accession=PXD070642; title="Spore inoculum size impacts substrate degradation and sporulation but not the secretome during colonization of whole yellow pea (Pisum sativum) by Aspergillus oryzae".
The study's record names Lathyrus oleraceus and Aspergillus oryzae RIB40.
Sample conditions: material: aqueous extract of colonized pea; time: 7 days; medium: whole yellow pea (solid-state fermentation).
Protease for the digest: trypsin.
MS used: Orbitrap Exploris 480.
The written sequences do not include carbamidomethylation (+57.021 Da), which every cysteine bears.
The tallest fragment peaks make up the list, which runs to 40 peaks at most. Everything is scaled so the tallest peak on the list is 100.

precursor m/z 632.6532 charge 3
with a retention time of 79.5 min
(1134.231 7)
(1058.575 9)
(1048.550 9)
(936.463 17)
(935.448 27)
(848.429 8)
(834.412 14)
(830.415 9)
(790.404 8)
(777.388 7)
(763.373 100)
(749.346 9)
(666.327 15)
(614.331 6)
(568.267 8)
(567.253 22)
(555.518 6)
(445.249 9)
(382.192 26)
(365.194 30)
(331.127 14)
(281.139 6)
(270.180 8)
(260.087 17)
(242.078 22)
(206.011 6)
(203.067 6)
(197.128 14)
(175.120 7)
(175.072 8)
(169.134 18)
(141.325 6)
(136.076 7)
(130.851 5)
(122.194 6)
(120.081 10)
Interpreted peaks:
* 120.08 = Imm-F
* 169.13 = internal PV-CO
* 175.07 = a2
* 175.12 = y1
* 197.13 = internal PV
* 203.07 = b2
* 242.08 = b3-H2O
* 260.09 = b3
* 270.18 = internal LGV
* 331.13 = b4
* 365.19 = y2
* 382.19 = y6 2+
* 567.25 = y4
* 666.33 = y5
* 749.35 = b8
* 763.37 = y6
* 830.42 = b9-H2O
* 834.41 = y7
* 848.43 = b9
* 935.45 = y8
* 1048.55 = y9
Leading candidate: DSGAFTLGVITAPVSDW(+3.99)R - strong, 90%
Mods: oxidation to kynurenine on W17
Mass error: -2.5 ppm
Share of listed intensity explained: 78%
Cleavages seen: 12 of 17
Protein match: Dipeptidyl peptidase 4 (dpp4, Q2UH35)
Position in protein: 631-648
Taxon: Aspergillus oryzae
Order not fixed by the main ion series: D1-S2, F5-G8, S15-D16